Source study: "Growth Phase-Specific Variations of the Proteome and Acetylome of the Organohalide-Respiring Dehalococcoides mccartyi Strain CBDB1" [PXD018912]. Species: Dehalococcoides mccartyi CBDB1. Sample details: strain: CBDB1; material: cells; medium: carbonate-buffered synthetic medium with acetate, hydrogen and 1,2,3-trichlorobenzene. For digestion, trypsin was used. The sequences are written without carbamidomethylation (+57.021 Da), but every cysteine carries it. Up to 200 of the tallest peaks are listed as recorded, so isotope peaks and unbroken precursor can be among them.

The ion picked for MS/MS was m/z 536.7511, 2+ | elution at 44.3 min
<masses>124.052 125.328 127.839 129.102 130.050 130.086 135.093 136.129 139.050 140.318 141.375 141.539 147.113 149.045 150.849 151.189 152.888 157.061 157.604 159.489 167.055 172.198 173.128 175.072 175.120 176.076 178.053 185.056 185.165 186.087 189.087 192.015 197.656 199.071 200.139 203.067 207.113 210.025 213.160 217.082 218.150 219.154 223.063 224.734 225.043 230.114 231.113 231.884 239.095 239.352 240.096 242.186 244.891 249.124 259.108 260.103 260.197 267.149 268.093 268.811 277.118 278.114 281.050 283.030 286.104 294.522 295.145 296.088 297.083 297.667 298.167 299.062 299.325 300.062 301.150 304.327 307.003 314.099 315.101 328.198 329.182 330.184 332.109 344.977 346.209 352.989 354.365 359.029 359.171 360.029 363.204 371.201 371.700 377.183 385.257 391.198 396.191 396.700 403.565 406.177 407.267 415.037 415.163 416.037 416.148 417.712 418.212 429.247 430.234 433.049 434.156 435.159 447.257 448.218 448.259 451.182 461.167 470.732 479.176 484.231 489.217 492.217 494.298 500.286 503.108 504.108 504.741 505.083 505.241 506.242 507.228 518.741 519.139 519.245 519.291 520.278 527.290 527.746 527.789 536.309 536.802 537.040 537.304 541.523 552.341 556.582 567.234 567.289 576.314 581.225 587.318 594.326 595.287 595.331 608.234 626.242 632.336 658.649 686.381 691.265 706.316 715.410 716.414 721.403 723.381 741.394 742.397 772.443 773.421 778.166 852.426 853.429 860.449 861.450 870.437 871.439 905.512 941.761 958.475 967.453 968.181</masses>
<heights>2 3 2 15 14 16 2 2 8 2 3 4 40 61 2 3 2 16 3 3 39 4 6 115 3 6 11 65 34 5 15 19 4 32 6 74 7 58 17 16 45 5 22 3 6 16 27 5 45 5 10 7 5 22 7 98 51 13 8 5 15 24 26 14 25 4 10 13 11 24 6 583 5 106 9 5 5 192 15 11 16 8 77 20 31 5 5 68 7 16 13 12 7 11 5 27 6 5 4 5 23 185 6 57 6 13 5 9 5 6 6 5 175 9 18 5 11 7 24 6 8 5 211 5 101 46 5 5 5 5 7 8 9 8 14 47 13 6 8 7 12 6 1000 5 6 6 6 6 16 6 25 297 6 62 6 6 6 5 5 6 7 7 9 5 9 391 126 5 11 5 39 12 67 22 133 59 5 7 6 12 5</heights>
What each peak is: 147.113 [y1] | 218.150 [y2] | 346.209 [y3] | 447.257 [y4] | 594.326 [y5] | 297.667 [y5^2] | 741.394 [y6] | 371.201 [y6^2] | 870.437 [y7] | 203.067 [b2] | 332.109 [b3] | 479.176 [b4] | 626.242 [b5] | 129.102 [y1-H2O] | 130.086 [y1-NH3] | 200.139 [y2-H2O] | 328.198 [y3-H2O] | 329.182 [y3-NH3] | 429.247 [y4-H2O] | 430.234 [y4-NH3] | 576.314 [y5-H2O] | 723.381 [y6-H2O] | 852.426 [y7-H2O] | 185.056 [b2-H2O] | 314.099 [b3-H2O] | 461.167 [b4-H2O] | 608.234 [b5-H2O] | 175.072 [a2] | 451.182 [a4] | 527.746 [precursor-H2O^2] | 189.087 [internal SE-CO] | 199.071 [internal SE-H2O] | 217.082 [internal SE] | 230.114 [internal TQ] | 231.113 [internal FT-H2O] | 249.124 [internal FT] | 259.108 [internal EF-H2O] | 267.149 [internal FF-CO] | 277.118 [internal EF] | 295.145 [internal FF] | 301.150 [internal TQA] | 359.171 [internal FTQ-H2O] | 377.183 [internal FTQ] | 396.191 [internal FFT] | 448.218 [internal FTQA] | 176.076 [a2 iso1] | 219.154 [y2 iso1] | 298.167 [y5^2 iso1] | 315.101 [b3-H2O iso1] | 330.184 [y3-NH3 iso1] | 371.700 [y6^2 iso1] | 448.259 [y4 iso1] | 595.331 [y5 iso1] | 742.397 [y6 iso1] | 853.429 [y7-H2O iso1] | 871.439 [y7 iso1]
Proposed sequence: DSEFFTQAK
Estimated confidence: very high, 99%
Other possibilities: none in contention
Calculated mass: 1071.4873 Da
Precursor mass error: +0.3 ppm
Share of listed intensity explained: 39%
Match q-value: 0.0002
From protein: Citramalate synthase (cbdbA803, A0A916KMD2)
Taxon: Dehalococcoides mccartyi
Residues the ladder does not order: D1-S2